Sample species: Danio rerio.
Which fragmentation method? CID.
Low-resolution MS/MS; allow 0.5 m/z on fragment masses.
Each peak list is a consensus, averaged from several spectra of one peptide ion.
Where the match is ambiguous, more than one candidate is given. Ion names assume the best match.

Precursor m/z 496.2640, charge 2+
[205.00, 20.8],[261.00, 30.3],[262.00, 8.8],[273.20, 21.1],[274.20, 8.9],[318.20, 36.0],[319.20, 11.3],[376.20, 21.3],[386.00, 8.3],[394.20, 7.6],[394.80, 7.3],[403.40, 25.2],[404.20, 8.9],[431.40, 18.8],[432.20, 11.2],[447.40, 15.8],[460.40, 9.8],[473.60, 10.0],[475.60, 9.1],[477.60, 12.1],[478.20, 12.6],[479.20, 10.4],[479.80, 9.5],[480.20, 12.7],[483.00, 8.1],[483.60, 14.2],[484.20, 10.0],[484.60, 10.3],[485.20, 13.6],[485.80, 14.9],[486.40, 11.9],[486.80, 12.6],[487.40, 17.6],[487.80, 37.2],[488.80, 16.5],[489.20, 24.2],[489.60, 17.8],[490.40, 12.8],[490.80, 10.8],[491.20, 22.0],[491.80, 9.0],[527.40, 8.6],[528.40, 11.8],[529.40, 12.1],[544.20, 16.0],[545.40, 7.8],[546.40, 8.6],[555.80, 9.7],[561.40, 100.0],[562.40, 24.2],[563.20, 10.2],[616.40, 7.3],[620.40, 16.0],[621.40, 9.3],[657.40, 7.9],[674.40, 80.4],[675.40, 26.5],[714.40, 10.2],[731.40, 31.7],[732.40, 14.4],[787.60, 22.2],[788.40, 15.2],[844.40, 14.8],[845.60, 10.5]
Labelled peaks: 261.00 (y2 +NK); 376.20 (y3 +D); 447.40 (y4 +A); 561.40 (y5 +N); 674.40 (y6 +I); 787.60 (y7 +L); 394.20 (y7^2); 844.40 (y8 +G); 205.00 (b2 +FG); 318.20 (b3 +L); 431.40 (b4 +I); 616.40 (b6 +NA); 731.40 (b7 +D); 657.40 (y6-NH3); 527.40 (b5-H2O); 528.40 (b5-NH3); 714.40 (b7-NH3); 487.40 (prec-H2O^2); 562.40 (y5 13C); 675.40 (y6 13C); 732.40 (b7 13C)
Plausible peptides:
#1 FGLINADNK (near certain, 99%)
Modified residues: none | Calculated mass: 990.5134 Da | Share of listed intensity explained: 49% | Bonds covered: 7 of 8